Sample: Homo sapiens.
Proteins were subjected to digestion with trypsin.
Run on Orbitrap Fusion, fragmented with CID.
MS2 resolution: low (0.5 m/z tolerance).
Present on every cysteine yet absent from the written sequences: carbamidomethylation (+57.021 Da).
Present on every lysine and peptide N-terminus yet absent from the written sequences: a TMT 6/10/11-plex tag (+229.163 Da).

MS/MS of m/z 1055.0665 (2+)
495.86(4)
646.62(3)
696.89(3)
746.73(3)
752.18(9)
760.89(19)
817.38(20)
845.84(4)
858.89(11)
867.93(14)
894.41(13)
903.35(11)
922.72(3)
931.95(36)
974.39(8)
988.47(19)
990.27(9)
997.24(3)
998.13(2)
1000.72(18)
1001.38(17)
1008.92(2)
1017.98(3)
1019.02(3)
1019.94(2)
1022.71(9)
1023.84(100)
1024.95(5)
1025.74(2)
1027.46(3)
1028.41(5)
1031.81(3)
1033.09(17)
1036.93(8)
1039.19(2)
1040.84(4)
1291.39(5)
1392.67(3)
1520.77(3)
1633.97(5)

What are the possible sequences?
KACGDSTLTQITAGLD 99%

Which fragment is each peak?
990.27,b(5)
1392.67,b(9)
696.89,b(9)++
1520.77,b(10)
760.89,b(10)++
1633.97,b(11)
817.38,b(11)++
867.93,b(12)++
903.35,b(13)++
931.95,b(14)++
988.47,b(15)++
858.89,b(12)-H2O++
894.41,b(13)-H2O++

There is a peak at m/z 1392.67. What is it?
At m/z 1392.67: b(9), corresponding to the first 9 residues (KACGDSTLT), charge 1+.

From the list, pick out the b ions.
b5, b9, b10, b11, b12, b13, b14 and b15.

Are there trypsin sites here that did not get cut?
1, after K1.